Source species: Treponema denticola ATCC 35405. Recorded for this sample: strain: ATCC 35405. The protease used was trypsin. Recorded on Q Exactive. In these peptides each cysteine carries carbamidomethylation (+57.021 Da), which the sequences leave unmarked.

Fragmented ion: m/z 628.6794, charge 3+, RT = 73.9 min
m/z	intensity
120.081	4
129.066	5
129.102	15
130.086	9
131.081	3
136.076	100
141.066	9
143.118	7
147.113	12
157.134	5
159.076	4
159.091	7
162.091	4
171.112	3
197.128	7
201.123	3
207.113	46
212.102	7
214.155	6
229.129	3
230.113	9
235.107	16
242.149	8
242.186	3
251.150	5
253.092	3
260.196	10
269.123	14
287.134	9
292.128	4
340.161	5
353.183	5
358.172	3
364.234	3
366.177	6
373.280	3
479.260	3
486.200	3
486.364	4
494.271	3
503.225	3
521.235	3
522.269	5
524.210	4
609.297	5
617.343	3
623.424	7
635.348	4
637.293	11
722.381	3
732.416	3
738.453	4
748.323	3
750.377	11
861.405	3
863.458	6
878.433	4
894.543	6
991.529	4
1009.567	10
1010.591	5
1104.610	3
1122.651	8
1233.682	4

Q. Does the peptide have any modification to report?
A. Negative.

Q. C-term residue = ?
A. That is lysine (K).

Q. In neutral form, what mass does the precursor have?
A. Neutral mass = 3 × (m/z − 1.00728) = 1883.016 Da.

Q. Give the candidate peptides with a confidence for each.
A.
1. YAGTQIQIDGVDHLILK - firm, 99%

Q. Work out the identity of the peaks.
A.
136.076 → Imm-Y
207.113 → a2
235.107 → b2
129.102 → y1-18
269.123 → internal-GTQ-18
147.113 → y1
260.196 → y2
1009.567 → y9
130.086 → y1-17
230.113 → internal-TQ
287.134 → internal-GTQ
141.066 → internal-GT-18
242.149 → internal-QI
1122.651 → y10
212.102 → internal-TQ-18
623.424 → y5
214.155 → internal-QI-28
366.177 → internal-DHL
894.543 → y8
129.066 → internal-AG
251.150 → internal-HL
292.128 → b3
486.364 → y4
738.453 → y6
1233.682 → y11-17
159.076 → internal-GT
373.280 → y3
479.260 → internal-DHLI
253.092 → internal-DH
521.235 → b5
131.081 → internal-GT-28
242.186 → y2-18
617.343 → y11-17(2+)
364.234 → internal-HLI
358.172 → internal-AGTQ
503.225 → b5-18

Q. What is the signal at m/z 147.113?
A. The peak at m/z 147.113 is the ion y1, which here means the last residue (K), charge 1+.

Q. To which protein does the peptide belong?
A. Co-chaperonin GroES (groES, Q73P65), residues 63 to 79.

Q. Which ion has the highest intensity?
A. The peak at m/z 136.076 is the ion Imm-Y, which here means the immonium ion of tyrosine.

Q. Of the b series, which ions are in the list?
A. b2, b3 and b5.